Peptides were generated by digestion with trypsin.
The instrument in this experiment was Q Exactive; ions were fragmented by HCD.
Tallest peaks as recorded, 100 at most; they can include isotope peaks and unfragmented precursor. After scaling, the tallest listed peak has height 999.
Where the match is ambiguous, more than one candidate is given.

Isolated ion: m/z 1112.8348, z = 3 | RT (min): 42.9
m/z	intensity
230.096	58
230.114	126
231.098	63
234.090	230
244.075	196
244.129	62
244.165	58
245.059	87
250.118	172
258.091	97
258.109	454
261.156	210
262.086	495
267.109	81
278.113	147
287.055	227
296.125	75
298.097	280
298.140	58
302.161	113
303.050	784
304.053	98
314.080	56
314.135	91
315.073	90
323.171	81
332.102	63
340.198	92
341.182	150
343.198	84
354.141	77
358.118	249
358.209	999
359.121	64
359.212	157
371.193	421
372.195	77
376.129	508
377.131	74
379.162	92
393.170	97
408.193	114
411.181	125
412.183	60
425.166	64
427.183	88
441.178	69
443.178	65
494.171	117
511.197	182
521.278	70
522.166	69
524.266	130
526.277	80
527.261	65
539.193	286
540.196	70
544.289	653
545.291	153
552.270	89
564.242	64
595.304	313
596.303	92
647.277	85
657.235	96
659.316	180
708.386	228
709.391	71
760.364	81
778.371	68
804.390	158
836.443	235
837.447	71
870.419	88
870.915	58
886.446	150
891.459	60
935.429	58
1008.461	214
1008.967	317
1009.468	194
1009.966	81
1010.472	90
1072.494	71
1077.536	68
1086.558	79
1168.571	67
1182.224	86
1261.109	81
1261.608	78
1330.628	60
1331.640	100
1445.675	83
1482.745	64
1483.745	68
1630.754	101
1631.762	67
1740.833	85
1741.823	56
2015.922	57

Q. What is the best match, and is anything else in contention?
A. {"C(cam)TNYYNPEAEHTLLWNDESINIDWPNK": "99%"}

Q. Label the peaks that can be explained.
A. 234.090 -> a2 | 244.075 -> b2-H2O | 244.129 -> y2-NH3 | 261.156 -> y2 | 262.086 -> b2 | 298.140 -> internal PEA | 340.198 -> y3-H2O | 341.182 -> y3-NH3 | 358.118 -> b3-H2O | 358.209 -> y3 | 359.121 -> internal NDE | 359.212 -> y3 isotope | 376.129 -> b3 | 377.131 -> b3 isotope | 379.162 -> internal TNY | 412.183 -> internal NPEA | 427.183 -> internal PEAE | 441.178 -> internal NYY | 511.197 -> a4 | 522.166 -> b4-NH3 | 526.277 -> y4-H2O | 527.261 -> y4-NH3 | 539.193 -> b4 | 540.196 -> b4 isotope | 544.289 -> y4 | 545.291 -> y4 isotope | 564.242 -> internal PEAEH | 659.316 -> y5 | 886.446 -> y7 | 1086.558 -> y9 | 1261.109 -> y21 2+ | 1261.608 -> y21 2+ isotope | 1330.628 -> y11 | 1630.754 -> y13 | 1631.762 -> y13 isotope

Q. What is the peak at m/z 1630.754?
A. mz=1630.754; ion=y13; description=the last 13 residues (WNDESINIDWPNK), charge 1+

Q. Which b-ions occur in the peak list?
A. b2, b3 and b4.

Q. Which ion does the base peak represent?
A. Peak at m/z 358.209, assigned y3: the last 3 residues (PNK), charge 1+.

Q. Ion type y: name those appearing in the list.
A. y2, y3, y4, y5, y7, y9, y11, y13 and y21.